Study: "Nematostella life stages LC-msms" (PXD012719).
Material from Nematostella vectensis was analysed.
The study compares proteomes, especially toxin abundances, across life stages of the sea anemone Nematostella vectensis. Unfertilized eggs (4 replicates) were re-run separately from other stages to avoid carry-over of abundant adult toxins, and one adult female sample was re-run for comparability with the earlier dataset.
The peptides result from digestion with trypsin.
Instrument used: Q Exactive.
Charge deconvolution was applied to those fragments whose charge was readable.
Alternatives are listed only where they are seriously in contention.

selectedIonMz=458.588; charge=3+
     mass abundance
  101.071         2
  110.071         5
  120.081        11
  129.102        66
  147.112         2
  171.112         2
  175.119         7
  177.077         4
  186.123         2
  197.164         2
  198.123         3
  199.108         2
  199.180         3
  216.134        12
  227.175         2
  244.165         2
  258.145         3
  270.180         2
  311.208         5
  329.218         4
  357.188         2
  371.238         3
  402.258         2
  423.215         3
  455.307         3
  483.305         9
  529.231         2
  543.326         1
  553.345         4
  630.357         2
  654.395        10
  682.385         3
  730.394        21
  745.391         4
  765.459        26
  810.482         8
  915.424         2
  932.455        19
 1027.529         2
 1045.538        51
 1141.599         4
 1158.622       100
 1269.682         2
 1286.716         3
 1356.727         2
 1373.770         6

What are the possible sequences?
SKLLSDQAEARR
Probability correct: 99%
Could also be: none in contention

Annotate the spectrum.
101.071 -> Imm-Q; 175.119 -> y1; 198.123 -> b2-H2O; 199.108 -> b2-NH3; 199.180 -> internal-LL-CO; 216.134 -> b2; 227.175 -> internal-LL; 311.208 -> b3-H2O; 329.218 -> b3; 357.188 -> y6-NH3^2+; 402.258 -> y3; 423.215 -> y7^2+; 730.394 -> y6; 915.424 -> y8-NH3; 932.455 -> y8; 1027.529 -> y9-H2O; 1045.538 -> y9; 1141.599 -> y10-NH3; 1158.622 -> y10; 1269.682 -> y11-NH3; 1286.716 -> y11

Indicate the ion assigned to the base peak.
m/z 1158.622 represents y10, namely the last 10 residues (LLSDQAEARR), charge 1+.

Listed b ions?
b2 and b3.